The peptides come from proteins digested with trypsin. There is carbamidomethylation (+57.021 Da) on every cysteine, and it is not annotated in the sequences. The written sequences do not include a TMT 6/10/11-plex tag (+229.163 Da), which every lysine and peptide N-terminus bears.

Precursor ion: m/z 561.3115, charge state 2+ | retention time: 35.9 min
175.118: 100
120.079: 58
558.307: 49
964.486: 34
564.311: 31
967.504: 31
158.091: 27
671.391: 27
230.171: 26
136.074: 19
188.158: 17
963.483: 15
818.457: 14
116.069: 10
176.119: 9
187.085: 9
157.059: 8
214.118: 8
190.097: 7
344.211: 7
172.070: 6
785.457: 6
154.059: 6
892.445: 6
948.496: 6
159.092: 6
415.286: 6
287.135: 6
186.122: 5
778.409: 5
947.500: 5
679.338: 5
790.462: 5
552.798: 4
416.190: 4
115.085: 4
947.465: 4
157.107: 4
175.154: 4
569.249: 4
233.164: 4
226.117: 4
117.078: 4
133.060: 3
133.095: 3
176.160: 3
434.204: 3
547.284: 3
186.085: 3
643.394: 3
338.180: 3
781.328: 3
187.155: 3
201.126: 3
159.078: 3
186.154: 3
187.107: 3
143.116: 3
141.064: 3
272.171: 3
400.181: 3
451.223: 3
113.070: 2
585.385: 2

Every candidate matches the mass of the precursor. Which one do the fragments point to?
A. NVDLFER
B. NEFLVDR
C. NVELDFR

Final answer: A, NVDLFER.

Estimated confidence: firm, 99%
Annotation:
- 175.12: y1
- 451.22: y3
- 564.31: y4
- 679.34: y5
- 778.41: y6
- 344.21: b1
- 558.31: b3
- 671.39: b4
- 818.46: b5
- 947.50: b6
- 157.11: y1-H2O
- 158.09: y1-NH3
- 287.14: y2-NH3
- 434.20: y3-NH3
- 547.28: y4-NH3
- 415.29: a2
- 643.39: a4
- 790.46: a5
- 552.80: precursor-NH3++
- 120.08: immonium F
- 230.17: intact tag
- 159.09: y1-NH3 M+1
- 948.50: b6 M+1